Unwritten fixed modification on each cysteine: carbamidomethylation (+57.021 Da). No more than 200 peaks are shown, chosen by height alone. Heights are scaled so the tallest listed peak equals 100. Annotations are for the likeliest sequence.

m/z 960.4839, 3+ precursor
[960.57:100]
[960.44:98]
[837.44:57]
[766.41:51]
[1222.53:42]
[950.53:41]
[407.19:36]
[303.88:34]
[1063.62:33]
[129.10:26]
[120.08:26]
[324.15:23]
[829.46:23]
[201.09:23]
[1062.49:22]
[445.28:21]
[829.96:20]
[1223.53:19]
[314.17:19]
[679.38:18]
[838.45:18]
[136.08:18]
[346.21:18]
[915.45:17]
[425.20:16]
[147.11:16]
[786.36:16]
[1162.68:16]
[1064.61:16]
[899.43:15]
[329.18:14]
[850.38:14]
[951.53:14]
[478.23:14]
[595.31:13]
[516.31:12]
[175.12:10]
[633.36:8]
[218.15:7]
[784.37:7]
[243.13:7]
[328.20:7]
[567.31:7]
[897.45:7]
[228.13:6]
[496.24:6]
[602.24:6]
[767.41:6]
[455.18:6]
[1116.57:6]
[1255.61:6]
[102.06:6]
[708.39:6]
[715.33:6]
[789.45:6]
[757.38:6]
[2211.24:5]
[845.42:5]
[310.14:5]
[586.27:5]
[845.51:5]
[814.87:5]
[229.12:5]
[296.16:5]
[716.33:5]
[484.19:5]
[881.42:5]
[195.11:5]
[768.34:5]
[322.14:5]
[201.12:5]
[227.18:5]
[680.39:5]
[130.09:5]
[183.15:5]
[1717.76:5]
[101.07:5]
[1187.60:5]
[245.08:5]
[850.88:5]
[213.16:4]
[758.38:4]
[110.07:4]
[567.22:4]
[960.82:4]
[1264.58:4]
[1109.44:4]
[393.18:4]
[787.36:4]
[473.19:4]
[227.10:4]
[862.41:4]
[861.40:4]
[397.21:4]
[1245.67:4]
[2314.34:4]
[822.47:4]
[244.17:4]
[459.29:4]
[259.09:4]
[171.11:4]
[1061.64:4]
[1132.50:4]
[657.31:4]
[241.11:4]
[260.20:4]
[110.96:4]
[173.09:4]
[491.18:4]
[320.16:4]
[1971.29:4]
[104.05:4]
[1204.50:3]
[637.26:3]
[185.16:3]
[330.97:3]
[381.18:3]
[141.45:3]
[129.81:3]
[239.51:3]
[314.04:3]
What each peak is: 837.44: y8, 766.41: y7, 1222.53: b10, 950.53: y9, 1063.62: y10, 129.10: y1-H2O, 324.15: internal PPE, 829.46: y16²⁺, 201.09: b2, 1062.49: b9, 445.28: y4, 829.96: y16²⁺ isotope, 1223.53: b10 isotope, 314.17: b3, 679.38: y6, 838.45: y8 isotope, 136.08: imm(Y), 346.21: y3, 425.20: internal PPET, 147.11: y1, 786.36: b7, 1162.68: y11, 1064.61: y10 isotope, 899.43: b8, 329.18: y3-NH3, 951.53: y9 isotope, 595.31: internal PPETAV, 516.31: y5, 218.15: y2, 243.13: internal EI, 328.20: y3-H2O, 228.13: internal VQ, 496.24: internal PPETA, 767.41: y7 isotope, 102.06: a1, 229.12: internal LN(+0.98), 296.16: b3-H2O, 484.19: internal CPPE, 881.42: b8-H2O, 195.11: internal PP, 768.34: b7-H2O, 322.14: internal ASY, 201.12: y2-NH3, 227.18: internal IL, 130.09: y1-NH3, 1717.76: b15, 101.07: imm(Q), 245.08: internal DE, 213.16: internal VL, 393.18: internal ASYA, 787.36: b7 isotope, 473.19: internal LN(+0.98)DE, 227.10: internal PE, 171.11: internal AV, 657.31: b6, 173.09: a2, 185.16: internal VL-CO
Best hit: EAILN(+0.98)DEIYCPPETAVLLASYAVQAK
P(correct): 95%
Not ruled out: none
Modified residues: deamidation on N5 | Elemental formula: C129H203N29O43S | Monoisotopic mass: 2878.4310 Da | Precursor mass error: -0.4 ppm | From protein: Radixin (RDX, P35241) | Residues: 108-133 | Protein's organism: Homo sapiens | Measured neutral mass: 2878.430 Da | Order taken from the database: E1-A2, L4-D6, P11-A15

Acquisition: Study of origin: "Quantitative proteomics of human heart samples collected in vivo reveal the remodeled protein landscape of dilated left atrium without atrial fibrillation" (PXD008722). Species of origin: Homo sapiens. Peptides were generated by digestion with trypsin. Spectra from Q Exactive, fragmentation method HCD.